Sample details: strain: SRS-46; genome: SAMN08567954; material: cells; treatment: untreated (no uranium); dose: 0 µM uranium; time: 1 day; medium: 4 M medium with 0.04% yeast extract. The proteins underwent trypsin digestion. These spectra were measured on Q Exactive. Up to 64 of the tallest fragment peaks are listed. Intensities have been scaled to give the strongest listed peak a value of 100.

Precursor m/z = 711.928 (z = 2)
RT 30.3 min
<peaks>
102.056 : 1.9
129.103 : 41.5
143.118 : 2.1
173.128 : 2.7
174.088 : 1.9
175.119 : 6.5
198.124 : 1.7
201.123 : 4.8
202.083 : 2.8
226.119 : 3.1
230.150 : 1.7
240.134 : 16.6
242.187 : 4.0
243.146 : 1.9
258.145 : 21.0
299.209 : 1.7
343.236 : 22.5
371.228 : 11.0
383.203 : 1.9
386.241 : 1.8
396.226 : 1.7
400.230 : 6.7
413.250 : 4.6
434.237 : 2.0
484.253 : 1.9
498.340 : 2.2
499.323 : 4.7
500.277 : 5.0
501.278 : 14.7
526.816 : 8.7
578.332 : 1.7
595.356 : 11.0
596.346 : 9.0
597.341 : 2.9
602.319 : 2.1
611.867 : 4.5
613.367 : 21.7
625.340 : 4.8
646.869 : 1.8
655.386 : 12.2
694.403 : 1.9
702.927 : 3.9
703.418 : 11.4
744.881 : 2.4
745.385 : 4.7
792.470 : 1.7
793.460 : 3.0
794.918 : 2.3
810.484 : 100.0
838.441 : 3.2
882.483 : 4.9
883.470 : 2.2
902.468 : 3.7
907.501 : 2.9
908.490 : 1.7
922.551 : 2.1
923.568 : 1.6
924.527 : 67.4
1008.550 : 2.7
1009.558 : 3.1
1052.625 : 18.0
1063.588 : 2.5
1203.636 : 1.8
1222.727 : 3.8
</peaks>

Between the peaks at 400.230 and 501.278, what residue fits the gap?
Gap: 101.048 | Match: threonine (T) | Residue mass: 101.048

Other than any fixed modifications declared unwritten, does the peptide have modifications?
No, none.

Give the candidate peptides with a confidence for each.
ISGLKNPVITGPAR
Confidence: 0.99
Competing matches: none in contention

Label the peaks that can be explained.
  173.128 a2
  175.119 y1
  201.123 b2
  226.119 int GPA
  230.150 a3
  240.134 b3-H2O
  242.187 int LK
  243.146 int KN
  258.145 b3
  299.209 int GLK
  343.236 a4
  371.228 b4
  383.203 y4-NH3
  386.241 int SGLK
  400.230 y4
  413.250 int GLKN
  484.253 y5-NH3
  499.323 b5
  501.278 y5
  526.816 y10++
  595.356 b6-H2O
  596.346 b6-NH3
  597.341 y6-NH3
  611.867 y12++
  613.367 b6
  646.869 y13-NH3++
  655.386 y13++
  703.418 precursor-NH3++
  793.460 y8-NH3
  810.484 y8
  907.501 y9-NH3
  924.527 y9
  1052.625 y10
  1222.727 y12

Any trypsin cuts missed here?
n = 1; after K5.